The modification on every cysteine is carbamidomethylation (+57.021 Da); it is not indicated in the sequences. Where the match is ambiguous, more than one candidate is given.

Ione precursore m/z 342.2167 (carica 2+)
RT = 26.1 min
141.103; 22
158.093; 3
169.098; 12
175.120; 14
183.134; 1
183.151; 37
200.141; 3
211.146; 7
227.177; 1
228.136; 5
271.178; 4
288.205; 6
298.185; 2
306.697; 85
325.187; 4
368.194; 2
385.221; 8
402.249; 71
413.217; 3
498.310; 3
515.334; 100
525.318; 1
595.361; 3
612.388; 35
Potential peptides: {"APINLR": "toss-up, 60%", "APLNIR": "long shot, 35%"}
Peak annotations (first sequence):
  141.103 a2
  158.093 y1-NH3
  169.098 b2
  175.120 y1
  183.151 int. PI-CO
  200.141 int. IN-CO
  211.146 int. PI
  228.136 int. IN
  271.178 y2-NH3
  288.205 y2
  298.185 y5-NH3++
  306.697 y5++
  325.187 int. PIN
  385.221 y3-NH3
  402.249 y3
  498.310 y4-NH3
  515.334 y4
  595.361 y5-NH3
  612.388 y5

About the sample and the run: Source organism: Homo sapiens. Cleaved with trypsin. Fragmentation was done with HCD.